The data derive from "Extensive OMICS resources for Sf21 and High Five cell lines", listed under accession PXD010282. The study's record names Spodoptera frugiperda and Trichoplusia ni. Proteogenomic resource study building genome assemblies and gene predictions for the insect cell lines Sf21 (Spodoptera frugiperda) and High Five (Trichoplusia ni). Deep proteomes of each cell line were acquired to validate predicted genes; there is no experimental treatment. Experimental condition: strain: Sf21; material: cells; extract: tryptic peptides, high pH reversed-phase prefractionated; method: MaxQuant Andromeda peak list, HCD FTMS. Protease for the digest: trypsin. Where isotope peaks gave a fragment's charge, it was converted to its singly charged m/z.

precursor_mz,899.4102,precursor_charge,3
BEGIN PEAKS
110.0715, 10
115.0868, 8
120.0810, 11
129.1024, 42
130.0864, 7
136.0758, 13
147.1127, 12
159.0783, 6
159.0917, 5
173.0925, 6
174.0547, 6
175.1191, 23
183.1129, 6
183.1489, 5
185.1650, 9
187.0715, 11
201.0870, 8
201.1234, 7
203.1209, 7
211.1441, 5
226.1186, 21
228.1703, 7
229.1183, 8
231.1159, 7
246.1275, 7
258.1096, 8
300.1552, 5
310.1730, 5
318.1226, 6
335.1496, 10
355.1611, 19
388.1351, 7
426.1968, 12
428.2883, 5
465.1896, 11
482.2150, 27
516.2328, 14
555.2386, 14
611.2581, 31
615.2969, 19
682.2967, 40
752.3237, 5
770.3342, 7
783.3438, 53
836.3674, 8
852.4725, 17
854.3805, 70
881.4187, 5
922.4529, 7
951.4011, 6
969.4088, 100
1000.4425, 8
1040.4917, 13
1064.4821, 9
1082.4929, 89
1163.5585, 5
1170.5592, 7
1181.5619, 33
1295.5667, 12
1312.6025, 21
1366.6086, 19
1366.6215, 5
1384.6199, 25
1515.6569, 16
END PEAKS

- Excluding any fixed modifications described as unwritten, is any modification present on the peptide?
  Yes. The peptide carries the following: carbamidomethylation on C23.

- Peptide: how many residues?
  24 residues.

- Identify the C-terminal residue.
  R (arginine).

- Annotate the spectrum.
  175.1191: y1, 335.1496: y2, 482.2150: y3, 611.2581: y4, 682.2967: y5, 783.3438: y6, 854.3805: y7, 969.4088: y8, 1082.4929: y9, 1181.5619: y10, 1312.6025: y11, 228.1703: b2, 615.2969: b5, 1040.4917: b9, 1384.6199: b13, 1515.6569: b14, 318.1226: y2-NH3, 465.1896: y3-NH3, 836.3674: y7-H2O, 951.4011: y8-H2O, 1064.4821: y9-H2O, 1163.5585: y10-H2O, 211.1441: b2-NH3, 1295.5667: b12-H2O, 1366.6086: b13-H2O, 173.0925: AT internal, 187.0715: EG internal, 201.0870: EA internal, 201.1234: LD-CO internal, 203.1209: MV-CO internal, 226.1186: PQ internal, 229.1183: LD internal, 231.1159: MV internal, 258.1096: QE internal, 300.1552: LDA internal, 355.1611: EPQ internal, 388.1351: EEE internal, 426.1968: PQEA internal, 516.2328: KEEE internal, 555.2386: PQEAE internal, 120.0810: imm F

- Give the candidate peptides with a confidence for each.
  VKEEEPQEAEGSAMVLDATAEFC(+57.02)R, 98%

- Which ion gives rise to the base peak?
  The ion at m/z 969.4088 is y8, corresponding to the last 8 residues (DATAEFCR), charge 1+.

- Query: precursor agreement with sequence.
  Error in ppm: -0.7 (calculated m/z 899.4108).

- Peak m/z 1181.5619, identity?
  Peak at m/z 1181.5619, assigned y10: the last 10 residues (VLDATAEFCR), charge 1+.

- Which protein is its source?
  SFRICE_010674 (SFRICE_010674, A0A2H1VV49, Spodoptera frugiperda), residues 515 to 538; it is shared, with other genes numbering 1.